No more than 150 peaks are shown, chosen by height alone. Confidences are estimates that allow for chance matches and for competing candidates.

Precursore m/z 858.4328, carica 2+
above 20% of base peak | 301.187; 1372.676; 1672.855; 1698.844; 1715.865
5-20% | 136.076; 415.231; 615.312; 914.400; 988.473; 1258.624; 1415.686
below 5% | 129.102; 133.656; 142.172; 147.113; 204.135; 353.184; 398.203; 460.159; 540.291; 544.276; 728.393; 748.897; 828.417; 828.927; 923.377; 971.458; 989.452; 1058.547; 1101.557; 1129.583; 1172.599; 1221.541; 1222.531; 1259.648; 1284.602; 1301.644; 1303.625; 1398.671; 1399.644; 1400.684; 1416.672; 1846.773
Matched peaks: 147.113 = y1 +K, 204.135 = y2 +G, 301.187 = y3 +P, 415.231 = y4 +N, 544.276 = y5 +E, 615.312 = y6 +A, 728.393 = y7 +I, 988.473 = b8, 1101.557 = b9 +I, 1172.599 = b10 +A, 1301.644 = b11 +E, 1415.686 = b12 +N, 129.102 = y1-H2O, 398.203 = y4-NH3, 971.458 = b8-NH3, 1284.602 = b11-NH3, 1398.671 = b12-NH3, 1715.865 = prec
Best hit: SRDK[Carbamyl]TEEVIAENPGK
ID confidence: very likely, 85%
PTMs: carbamylation on K4
Formula: C70H118N22O28
Theoretical neutral mass: 1714.8486 Da
Precursor error: +1.4 ppm
Intensity explained: 48%
Measured neutral mass: 1714.851 Da
Residues whose order the peaks leave open: S1-V8

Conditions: Origin (species): Enterobacter cloacae. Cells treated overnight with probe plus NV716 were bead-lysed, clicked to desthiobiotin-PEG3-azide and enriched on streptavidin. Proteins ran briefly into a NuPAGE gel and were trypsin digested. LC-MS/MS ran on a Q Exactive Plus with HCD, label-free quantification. Sample details: strain: ATCC 23355; material: cell lysate; extract: streptavidin enrichment of click-labelled proteins. The protease here was trypsin. Acquisition was done on Q Exactive Plus. Charge deconvolution was applied to those fragments whose charge was readable.